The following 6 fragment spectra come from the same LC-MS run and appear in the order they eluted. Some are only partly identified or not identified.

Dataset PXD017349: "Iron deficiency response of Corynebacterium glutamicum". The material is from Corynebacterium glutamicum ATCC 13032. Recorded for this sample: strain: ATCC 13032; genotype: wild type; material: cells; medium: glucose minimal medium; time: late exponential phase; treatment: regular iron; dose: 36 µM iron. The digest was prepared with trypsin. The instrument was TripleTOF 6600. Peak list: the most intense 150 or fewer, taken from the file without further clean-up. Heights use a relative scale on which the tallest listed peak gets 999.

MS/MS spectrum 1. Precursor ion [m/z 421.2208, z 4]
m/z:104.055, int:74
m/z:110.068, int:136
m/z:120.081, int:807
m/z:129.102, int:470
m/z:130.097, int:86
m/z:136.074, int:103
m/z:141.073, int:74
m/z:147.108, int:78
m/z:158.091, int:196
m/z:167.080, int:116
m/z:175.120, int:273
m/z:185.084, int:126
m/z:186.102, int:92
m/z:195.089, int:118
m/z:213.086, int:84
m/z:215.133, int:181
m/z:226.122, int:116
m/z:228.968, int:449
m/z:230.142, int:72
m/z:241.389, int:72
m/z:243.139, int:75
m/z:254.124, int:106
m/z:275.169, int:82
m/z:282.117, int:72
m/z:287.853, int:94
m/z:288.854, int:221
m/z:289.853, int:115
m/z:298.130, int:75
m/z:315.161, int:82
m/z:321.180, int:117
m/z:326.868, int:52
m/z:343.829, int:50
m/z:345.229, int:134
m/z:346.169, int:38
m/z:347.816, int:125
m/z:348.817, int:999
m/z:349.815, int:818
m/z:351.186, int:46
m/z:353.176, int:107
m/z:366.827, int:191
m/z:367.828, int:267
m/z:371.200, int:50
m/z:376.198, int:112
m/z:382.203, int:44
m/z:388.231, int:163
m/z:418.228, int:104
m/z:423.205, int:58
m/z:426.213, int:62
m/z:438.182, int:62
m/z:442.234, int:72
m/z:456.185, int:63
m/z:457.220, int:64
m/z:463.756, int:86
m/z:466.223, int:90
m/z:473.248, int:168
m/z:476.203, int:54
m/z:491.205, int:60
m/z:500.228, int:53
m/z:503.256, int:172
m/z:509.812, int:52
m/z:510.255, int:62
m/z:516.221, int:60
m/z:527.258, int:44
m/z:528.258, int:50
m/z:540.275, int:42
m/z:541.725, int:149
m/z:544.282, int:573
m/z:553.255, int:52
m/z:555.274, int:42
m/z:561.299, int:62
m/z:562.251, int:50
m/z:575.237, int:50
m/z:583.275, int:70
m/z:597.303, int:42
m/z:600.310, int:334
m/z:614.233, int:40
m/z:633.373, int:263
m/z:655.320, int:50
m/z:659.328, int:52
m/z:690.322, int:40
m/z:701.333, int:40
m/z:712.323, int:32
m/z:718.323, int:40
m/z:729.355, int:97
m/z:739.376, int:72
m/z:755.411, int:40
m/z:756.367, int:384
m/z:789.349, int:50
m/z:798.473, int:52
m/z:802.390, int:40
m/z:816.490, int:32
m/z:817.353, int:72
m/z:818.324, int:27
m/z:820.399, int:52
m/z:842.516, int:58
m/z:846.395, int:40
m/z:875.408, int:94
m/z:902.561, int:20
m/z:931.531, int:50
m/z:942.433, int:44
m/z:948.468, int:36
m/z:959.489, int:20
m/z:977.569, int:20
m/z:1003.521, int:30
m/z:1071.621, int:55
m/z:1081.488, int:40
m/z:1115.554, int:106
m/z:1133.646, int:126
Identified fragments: none made
Proposed peptides: no confident match

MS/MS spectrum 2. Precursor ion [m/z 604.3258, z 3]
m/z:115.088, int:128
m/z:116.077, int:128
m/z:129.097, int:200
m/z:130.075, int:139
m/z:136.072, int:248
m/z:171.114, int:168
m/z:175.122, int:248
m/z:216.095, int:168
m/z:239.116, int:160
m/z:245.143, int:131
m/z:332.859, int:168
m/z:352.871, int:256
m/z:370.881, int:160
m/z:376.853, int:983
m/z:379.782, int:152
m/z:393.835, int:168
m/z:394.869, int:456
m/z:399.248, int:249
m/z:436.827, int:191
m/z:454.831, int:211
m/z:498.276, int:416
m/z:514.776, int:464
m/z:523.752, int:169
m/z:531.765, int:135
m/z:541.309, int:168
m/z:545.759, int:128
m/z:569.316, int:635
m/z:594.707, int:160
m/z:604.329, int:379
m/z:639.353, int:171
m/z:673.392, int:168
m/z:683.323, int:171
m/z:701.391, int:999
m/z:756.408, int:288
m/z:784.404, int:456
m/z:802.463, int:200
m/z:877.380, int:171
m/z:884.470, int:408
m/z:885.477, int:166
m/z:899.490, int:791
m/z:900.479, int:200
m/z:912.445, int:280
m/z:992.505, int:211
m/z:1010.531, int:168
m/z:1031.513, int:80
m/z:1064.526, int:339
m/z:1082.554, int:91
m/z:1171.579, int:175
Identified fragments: none made
Proposed peptides: no confident match

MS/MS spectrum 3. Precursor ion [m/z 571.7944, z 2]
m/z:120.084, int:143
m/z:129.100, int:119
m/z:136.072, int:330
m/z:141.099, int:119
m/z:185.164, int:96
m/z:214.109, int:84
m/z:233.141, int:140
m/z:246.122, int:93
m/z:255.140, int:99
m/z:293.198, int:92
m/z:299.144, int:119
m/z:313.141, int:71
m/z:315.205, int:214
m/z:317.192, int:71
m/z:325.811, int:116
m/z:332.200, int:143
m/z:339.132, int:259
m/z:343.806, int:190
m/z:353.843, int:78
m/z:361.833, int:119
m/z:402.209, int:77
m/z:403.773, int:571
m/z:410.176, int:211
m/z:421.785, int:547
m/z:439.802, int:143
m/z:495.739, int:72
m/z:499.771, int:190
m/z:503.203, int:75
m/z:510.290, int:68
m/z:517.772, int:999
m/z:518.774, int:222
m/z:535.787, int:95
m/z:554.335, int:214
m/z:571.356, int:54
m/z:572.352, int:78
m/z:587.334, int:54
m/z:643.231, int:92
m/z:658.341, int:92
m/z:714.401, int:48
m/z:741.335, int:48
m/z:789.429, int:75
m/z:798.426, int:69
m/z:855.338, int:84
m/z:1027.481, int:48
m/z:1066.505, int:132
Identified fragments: none made
Proposed peptides: no reliable match

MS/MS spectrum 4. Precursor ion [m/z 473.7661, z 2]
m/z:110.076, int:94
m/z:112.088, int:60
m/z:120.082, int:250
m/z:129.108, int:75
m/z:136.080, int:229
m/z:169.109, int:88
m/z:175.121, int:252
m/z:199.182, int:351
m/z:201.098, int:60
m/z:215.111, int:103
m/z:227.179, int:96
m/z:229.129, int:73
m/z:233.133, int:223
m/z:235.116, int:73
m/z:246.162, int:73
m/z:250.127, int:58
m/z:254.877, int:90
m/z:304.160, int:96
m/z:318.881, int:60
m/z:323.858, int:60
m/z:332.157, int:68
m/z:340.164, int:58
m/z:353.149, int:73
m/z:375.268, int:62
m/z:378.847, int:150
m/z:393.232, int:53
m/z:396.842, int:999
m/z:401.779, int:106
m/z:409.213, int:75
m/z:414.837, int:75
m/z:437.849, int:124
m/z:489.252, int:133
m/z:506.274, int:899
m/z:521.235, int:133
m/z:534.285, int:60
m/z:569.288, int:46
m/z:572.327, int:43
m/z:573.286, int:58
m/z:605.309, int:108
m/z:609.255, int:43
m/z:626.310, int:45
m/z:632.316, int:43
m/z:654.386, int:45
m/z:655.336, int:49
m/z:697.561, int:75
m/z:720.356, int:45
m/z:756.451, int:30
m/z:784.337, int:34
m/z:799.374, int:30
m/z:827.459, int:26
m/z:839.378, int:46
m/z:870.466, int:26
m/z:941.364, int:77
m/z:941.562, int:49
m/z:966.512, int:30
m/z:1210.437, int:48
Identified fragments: none made
Proposed peptides: unknown

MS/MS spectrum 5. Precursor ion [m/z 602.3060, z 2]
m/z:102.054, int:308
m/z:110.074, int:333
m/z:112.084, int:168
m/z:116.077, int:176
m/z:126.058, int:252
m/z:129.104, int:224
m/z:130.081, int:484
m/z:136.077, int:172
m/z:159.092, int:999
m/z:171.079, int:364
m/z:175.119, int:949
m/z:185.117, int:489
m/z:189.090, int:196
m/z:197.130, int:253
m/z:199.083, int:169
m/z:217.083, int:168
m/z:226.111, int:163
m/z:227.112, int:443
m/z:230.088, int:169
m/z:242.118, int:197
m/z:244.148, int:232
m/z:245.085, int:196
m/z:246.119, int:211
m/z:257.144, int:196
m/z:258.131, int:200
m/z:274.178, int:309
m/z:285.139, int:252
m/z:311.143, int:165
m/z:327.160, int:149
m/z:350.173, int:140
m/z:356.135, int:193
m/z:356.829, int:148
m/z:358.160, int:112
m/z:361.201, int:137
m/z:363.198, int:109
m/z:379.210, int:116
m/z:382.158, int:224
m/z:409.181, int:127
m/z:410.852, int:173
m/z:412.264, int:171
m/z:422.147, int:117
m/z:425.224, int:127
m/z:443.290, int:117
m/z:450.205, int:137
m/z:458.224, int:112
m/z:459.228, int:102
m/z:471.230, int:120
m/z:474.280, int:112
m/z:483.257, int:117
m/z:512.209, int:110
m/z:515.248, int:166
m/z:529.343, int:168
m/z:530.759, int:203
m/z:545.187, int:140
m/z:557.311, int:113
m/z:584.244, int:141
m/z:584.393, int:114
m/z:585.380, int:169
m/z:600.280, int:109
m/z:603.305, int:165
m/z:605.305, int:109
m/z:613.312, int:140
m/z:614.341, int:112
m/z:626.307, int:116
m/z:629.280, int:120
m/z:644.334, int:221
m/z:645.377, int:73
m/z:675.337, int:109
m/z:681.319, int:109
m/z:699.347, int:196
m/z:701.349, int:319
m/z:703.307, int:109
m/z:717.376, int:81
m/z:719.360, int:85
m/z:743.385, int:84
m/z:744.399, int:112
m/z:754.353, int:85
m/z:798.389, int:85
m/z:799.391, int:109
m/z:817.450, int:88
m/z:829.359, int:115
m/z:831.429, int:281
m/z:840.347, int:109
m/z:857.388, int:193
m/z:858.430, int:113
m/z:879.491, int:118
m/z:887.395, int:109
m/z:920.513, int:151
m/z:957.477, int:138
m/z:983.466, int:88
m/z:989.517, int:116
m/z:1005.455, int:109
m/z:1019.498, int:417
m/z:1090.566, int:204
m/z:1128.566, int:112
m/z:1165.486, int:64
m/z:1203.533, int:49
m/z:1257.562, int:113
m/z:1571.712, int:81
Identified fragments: none made
Proposed peptides: no reliable match

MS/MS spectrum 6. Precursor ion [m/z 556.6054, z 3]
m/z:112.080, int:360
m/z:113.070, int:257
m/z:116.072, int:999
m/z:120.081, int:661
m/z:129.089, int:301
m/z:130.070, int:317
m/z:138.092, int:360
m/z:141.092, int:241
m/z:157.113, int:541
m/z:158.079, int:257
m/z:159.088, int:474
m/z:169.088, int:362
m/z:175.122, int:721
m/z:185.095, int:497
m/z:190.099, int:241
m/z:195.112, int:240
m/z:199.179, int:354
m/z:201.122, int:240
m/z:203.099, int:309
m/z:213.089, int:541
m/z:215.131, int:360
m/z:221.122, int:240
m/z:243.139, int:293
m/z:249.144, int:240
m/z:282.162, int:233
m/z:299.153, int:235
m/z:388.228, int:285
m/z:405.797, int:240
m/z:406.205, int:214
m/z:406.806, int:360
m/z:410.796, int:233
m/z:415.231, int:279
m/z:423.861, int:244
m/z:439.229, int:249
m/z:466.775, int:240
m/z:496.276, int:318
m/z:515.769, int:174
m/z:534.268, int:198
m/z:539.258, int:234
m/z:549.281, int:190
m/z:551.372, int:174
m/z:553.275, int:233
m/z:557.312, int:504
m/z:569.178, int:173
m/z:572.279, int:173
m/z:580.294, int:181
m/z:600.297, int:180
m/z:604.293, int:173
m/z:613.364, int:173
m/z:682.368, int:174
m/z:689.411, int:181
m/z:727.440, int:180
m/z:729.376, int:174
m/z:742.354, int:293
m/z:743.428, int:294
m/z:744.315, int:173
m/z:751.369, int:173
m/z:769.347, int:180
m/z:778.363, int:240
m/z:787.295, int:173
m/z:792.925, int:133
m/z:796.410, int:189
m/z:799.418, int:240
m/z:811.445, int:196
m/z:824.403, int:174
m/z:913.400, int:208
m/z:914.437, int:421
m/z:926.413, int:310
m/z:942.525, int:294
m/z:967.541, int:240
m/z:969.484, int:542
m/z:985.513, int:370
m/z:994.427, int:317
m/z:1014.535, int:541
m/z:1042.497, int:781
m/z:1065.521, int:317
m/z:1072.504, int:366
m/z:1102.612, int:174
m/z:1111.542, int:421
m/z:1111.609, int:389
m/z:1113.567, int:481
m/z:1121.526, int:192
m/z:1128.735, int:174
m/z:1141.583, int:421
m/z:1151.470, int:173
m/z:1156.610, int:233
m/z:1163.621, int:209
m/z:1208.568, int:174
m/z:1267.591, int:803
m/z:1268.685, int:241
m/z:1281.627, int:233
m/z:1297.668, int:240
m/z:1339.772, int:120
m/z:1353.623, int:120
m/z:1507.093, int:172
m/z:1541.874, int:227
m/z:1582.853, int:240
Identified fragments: none made
Proposed peptides: unknown